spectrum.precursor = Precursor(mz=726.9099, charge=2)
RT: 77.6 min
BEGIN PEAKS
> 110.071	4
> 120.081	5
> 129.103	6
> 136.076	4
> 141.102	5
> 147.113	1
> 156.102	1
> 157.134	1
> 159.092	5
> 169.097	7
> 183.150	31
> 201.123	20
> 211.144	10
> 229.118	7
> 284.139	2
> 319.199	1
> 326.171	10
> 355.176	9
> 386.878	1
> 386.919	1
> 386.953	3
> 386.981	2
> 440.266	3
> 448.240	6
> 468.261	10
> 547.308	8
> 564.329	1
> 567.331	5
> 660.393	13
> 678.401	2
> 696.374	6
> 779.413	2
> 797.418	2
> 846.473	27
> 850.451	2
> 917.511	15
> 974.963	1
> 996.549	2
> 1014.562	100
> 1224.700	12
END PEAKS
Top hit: DIPLPAWLVETAK (confident)
Precursor error: +1.9 ppm
Explained intensity: 90%
Precursor neutral mass: 1451.805 Da
Identified fragments:
BEGIN PEAKS
> 110.071	4 = ?
> 120.081	5 = ?
> 129.103	6 = y1-H2O
> 136.076	4 = ?
> 141.102	5 = int. PA-CO
> 147.113	1 = y1
> 156.102	1 = ?
> 157.134	1 = ?
> 159.092	5 = imm(W)
> 169.097	7 = int. PA
> 183.150	31 = int. IP-CO
> 201.123	20 = a2
> 211.144	10 = int. IP
> 229.118	7 = b2
> 284.139	2 = ?
> 319.199	1 = y3
> 326.171	10 = b3
> 355.176	9 = int. PAW
> 386.878	1 = ?
> 386.919	1 = ?
> 386.953	3 = ?
> 386.981	2 = ?
> 440.266	3 = ?
> 448.240	6 = y4
> 468.261	10 = int. LPAW
> 547.308	8 = y5
> 564.329	1 = y10²⁺
> 567.331	5 = int. PAWLV
> 660.393	13 = y6
> 678.401	2 = int. PLPAWL
> 696.374	6 = int. PAWLVE
> 779.413	2 = ?
> 797.418	2 = ?
> 846.473	27 = y7
> 850.451	2 = ?
> 917.511	15 = y8
> 974.963	1 = ?
> 996.549	2 = y9-H2O
> 1014.562	100 = y9
> 1224.700	12 = y11
END PEAKS

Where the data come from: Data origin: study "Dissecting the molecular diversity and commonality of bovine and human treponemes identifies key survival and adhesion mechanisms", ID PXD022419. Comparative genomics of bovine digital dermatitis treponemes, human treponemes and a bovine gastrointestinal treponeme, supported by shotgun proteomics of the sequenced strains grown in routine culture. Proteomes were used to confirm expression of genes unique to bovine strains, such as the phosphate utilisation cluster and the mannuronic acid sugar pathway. Recorded for this sample: organism: Treponema phagedenis; material: cell pellet. The proteins had been digested by trypsin. Instrument: Q Exactive.